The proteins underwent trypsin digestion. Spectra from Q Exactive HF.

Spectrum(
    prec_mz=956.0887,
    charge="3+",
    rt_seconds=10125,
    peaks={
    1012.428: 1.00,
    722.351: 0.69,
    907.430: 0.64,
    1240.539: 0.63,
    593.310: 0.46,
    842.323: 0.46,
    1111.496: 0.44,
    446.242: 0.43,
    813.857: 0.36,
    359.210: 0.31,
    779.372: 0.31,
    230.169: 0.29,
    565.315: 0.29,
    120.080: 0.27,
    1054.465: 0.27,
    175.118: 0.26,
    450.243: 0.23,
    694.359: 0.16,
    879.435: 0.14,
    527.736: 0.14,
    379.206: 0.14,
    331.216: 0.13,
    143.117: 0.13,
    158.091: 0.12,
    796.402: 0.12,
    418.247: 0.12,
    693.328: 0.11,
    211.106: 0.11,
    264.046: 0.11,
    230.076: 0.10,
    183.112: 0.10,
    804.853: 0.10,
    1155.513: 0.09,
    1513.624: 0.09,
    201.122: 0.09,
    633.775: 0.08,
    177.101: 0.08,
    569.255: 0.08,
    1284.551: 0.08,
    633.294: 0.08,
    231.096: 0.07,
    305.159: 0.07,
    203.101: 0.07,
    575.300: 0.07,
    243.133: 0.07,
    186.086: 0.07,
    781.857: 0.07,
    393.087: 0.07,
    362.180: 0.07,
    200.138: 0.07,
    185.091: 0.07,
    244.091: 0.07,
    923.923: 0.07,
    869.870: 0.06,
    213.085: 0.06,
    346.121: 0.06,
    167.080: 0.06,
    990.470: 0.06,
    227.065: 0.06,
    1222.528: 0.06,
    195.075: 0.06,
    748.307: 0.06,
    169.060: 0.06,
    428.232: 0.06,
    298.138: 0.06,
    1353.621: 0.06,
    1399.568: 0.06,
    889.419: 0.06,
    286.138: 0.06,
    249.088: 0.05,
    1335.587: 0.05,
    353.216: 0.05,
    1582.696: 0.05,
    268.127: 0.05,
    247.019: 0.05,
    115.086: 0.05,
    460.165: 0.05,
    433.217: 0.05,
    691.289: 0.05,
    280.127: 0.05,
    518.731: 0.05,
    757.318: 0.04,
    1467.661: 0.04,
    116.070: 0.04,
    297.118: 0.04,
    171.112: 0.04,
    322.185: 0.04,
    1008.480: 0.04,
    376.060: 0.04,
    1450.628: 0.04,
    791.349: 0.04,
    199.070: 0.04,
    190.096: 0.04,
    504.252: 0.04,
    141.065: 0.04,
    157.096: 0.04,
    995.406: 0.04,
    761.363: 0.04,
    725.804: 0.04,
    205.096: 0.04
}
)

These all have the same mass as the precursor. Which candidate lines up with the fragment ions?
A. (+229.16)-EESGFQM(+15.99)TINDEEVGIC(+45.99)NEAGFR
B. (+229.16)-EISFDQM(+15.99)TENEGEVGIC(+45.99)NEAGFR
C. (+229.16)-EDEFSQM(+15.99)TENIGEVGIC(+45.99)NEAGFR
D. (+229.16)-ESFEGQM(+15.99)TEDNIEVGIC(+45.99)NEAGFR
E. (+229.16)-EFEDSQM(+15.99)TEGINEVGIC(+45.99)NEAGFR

Final answer: D, (+229.16)-ESFEGQM(+15.99)TEDNIEVGIC(+45.99)NEAGFR. Totals of matched b and y ions: 14 for A, 10 for B, 10 for C, 23 for D and 12 for E.

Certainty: 99%
What each peak is: 120.080: imm F; 143.117: int(GI-CO); 157.096: int(VG); 158.091: y1-NH3; 171.112: int(GI); 175.118: y1; 177.101: int(GF-CO); 186.086: int(GQ); 203.101: int(TE-CO); 205.096: int(GF); 213.085: int(TE-H2O); 230.076: int(DN); 230.169: tag ion; 231.096: int(TE); 243.133: int(IE); 244.091: int(NE); 249.088: int(M(+15.99)T); 264.046: int(C(+45.99)N); 268.127: int(EVG-H2O); 286.138: int(EVG); 305.159: y2-NH3; 322.185: y2; 331.216: a1; 346.121: int(TED); 359.210: b1; 362.180: y3-NH3; 379.206: y3; 393.087: int(C(+45.99)NE); 418.247: a2; 428.232: b2-H2O; 433.217: y4-NH3; 446.242: b2; 450.243: y4; 460.165: int(TEDN); 565.315: a3; 575.300: b3-H2O; 593.310: b3; 693.328: y6; 694.359: a4; 722.351: b4; 761.363: b5-H2O; 779.372: b5; 842.323: y7; 879.435: a6; 889.419: b6-H2O; 907.430: b6; 990.470: b7-CH4SO; 995.406: y9-NH3; 1012.428: y9; 1054.465: b7; 1111.496: y10; 1155.513: b8; 1222.528: y11-H2O; 1240.539: y11; 1284.551: b9; 1335.587: b10-CH4SO; 1353.621: y12; 1399.568: b10; 1450.628: y13-NH3; 1467.661: y13; 1513.624: b11; 1582.696: y14